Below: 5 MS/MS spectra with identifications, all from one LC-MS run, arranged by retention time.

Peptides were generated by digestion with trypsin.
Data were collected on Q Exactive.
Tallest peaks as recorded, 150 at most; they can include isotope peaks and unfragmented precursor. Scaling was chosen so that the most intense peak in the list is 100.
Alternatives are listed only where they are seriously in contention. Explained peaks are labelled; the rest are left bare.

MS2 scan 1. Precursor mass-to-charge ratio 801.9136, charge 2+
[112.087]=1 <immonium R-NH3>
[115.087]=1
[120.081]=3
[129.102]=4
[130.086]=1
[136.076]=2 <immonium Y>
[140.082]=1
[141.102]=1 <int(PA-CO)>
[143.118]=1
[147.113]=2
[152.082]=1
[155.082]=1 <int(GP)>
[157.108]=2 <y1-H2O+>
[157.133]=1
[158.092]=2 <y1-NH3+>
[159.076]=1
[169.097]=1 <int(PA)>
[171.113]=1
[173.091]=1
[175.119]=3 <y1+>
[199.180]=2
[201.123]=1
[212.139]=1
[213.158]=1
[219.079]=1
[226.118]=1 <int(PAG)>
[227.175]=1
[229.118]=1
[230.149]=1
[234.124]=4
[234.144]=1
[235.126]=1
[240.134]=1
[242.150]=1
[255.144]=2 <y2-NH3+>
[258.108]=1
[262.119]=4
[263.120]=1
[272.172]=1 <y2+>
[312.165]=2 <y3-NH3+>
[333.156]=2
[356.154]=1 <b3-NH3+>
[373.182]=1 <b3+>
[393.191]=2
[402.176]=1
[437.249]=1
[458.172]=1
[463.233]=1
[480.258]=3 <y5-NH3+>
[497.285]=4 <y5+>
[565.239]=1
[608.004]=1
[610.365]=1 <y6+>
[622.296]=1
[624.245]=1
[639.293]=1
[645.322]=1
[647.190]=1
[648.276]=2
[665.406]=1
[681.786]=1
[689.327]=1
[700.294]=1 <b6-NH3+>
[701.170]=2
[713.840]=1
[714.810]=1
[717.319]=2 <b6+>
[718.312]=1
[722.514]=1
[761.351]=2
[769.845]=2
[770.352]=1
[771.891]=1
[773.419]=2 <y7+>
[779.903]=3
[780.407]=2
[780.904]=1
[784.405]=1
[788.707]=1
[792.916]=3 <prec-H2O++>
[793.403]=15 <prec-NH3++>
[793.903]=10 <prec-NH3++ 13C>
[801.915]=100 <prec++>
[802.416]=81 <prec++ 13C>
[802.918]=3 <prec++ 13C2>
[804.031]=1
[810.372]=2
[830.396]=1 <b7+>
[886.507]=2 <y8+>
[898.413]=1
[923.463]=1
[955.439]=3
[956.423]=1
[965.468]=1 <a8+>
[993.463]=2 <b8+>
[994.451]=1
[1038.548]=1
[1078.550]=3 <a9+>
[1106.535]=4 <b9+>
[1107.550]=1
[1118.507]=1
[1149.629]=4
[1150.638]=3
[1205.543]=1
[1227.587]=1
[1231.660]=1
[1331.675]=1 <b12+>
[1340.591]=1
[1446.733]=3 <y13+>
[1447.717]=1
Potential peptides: {"RSETNEIYIPAGPR": "confident"}

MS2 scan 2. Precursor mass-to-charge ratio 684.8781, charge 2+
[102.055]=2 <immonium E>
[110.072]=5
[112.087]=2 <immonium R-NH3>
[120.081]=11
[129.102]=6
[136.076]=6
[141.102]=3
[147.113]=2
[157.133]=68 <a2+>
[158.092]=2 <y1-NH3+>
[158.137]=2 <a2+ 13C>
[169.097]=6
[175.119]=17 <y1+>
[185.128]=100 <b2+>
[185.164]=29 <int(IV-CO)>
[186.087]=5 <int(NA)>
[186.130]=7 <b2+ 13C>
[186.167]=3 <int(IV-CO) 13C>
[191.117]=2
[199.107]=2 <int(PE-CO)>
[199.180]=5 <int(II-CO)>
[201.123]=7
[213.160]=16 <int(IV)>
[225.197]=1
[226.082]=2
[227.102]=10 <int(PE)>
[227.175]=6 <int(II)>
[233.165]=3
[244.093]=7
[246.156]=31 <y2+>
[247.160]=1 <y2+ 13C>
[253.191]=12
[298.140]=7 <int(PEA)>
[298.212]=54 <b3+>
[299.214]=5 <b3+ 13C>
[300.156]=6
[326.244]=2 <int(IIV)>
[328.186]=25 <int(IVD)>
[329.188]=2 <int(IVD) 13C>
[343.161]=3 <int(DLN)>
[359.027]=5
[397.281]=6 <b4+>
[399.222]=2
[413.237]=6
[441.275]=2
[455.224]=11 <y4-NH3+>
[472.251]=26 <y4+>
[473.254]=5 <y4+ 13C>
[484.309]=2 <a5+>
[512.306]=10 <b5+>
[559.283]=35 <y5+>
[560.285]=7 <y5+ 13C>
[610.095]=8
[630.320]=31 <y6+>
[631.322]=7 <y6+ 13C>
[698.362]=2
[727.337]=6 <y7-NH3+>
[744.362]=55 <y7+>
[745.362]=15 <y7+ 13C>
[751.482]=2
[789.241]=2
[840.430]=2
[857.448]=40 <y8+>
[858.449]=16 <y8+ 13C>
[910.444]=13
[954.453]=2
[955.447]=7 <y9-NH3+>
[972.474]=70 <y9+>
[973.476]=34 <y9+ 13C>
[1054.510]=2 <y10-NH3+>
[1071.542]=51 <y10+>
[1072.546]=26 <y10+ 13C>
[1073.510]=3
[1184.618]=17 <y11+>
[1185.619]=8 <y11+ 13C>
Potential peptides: {"AIIVDLNASPEAR": "confident"}

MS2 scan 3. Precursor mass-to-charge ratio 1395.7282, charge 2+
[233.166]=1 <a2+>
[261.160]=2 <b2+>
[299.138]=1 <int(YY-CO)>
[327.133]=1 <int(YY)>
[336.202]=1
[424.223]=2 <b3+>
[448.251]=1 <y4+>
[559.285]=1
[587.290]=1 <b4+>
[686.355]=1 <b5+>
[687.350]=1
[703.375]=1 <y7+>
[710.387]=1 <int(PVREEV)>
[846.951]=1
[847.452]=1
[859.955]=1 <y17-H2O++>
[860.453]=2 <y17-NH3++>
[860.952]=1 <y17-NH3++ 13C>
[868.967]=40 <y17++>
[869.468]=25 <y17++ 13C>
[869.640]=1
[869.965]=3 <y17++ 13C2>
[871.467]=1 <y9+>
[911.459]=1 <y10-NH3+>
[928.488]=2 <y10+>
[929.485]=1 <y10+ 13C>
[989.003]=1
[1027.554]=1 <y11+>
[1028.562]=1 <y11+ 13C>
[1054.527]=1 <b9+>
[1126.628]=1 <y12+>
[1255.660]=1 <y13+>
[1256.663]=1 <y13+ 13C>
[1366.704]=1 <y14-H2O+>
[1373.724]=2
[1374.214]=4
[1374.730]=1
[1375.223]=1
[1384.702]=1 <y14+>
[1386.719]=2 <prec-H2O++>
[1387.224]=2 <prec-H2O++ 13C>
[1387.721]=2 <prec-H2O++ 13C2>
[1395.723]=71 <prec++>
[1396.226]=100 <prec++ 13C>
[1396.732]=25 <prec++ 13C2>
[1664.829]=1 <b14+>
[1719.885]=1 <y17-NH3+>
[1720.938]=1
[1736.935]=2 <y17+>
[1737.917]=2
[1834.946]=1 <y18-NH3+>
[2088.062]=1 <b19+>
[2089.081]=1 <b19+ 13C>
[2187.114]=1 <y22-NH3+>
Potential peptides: {"FIYYVGPVDPVREEVVGPAGPTTATR": "probable"}

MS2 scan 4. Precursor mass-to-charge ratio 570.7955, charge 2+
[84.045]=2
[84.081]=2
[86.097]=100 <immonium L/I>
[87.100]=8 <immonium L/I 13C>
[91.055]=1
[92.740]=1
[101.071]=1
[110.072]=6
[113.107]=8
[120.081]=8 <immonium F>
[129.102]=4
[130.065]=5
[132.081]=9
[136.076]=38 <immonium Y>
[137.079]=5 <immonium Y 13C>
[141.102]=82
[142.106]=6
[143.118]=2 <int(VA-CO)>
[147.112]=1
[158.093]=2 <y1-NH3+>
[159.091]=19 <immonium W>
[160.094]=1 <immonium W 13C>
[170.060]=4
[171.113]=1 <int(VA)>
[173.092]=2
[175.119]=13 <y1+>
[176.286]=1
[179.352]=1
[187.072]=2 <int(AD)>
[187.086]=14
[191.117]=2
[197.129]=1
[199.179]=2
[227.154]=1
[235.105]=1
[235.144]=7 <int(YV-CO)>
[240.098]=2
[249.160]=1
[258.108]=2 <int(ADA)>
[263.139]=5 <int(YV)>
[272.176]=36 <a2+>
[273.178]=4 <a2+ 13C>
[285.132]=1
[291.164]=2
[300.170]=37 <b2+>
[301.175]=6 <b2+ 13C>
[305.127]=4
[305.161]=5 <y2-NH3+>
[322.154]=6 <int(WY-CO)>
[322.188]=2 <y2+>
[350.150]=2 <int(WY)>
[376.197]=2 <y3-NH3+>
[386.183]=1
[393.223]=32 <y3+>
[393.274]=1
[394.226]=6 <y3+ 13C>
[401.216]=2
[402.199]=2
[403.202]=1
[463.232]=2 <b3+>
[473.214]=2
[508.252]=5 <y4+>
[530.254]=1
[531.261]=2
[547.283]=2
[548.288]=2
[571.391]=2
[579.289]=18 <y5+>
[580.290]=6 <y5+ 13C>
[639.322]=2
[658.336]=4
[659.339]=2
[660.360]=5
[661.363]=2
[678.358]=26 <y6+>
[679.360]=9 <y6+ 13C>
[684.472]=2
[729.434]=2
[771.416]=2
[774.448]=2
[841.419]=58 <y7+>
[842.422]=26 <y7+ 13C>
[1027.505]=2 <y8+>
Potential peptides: {"IWYVADAFR": "confident"}
Probably mixed in: TFHSLALYIIQQGSK, charge 3, m/z 569.31; its peaks: 147.112 (y1+), 291.164 (y3+), 386.183 (b3+), 473.214 (b4+), 547.283 (y5+)

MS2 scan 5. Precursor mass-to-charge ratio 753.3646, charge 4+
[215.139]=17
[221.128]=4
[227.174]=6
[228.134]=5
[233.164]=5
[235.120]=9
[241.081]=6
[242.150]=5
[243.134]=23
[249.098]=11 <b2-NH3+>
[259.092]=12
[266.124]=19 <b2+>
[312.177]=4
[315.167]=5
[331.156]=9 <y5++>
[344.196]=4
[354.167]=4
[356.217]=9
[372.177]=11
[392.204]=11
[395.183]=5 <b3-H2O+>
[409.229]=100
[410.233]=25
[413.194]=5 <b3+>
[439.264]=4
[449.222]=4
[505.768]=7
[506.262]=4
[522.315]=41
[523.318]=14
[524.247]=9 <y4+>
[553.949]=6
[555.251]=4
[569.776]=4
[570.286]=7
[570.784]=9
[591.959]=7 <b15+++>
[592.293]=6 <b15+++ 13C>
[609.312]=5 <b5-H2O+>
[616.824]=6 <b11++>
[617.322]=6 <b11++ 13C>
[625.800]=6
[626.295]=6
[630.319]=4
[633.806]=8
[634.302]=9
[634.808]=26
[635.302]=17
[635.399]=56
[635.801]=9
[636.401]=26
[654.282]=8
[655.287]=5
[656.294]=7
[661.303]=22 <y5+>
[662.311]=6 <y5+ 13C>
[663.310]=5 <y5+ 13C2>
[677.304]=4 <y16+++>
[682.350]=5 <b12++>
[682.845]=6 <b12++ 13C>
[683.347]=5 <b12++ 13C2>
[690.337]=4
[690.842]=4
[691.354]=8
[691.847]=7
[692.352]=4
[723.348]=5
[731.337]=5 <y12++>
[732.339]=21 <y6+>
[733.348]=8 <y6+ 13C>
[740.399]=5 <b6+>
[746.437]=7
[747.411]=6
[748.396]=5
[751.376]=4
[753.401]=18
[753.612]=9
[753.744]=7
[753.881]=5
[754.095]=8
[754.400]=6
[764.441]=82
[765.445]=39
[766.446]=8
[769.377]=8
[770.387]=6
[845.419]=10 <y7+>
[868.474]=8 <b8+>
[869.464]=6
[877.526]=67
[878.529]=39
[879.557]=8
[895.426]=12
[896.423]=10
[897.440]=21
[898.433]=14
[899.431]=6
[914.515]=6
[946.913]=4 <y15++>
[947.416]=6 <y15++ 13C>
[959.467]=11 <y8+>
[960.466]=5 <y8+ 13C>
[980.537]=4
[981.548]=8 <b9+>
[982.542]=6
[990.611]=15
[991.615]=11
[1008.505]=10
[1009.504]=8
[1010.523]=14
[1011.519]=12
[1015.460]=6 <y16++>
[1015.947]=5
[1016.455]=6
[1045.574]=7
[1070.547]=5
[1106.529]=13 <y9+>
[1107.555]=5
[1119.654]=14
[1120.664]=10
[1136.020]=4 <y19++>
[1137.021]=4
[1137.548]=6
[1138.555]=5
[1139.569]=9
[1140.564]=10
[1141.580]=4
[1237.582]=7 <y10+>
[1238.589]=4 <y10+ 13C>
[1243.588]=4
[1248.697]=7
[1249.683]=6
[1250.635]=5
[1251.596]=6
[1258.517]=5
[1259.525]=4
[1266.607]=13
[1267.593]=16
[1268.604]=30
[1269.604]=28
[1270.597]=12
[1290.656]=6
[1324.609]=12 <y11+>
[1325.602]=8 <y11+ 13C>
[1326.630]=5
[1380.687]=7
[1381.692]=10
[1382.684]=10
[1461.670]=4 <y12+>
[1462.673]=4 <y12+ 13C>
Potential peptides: {"HQFITLAGIHNMWHSMFNLAHDYAR": "confident"}
Probably mixed in: TTNTHTLQIEEILELLPHR, charge 3, m/z 753.41; its peaks: 312.177 (y2+), 409.229 (y3+), 522.315 (y4+), 555.251 (b5+), 635.399 (y5+), 764.441 (y6+), 877.526 (y7+), 897.440 (b8+), 990.611 (y8+), 1010.523 (b9+), 1119.654 (y9+), 1139.569 (b10+), 1248.697 (y10+), 1268.604 (b11+), 1381.692 (b12+)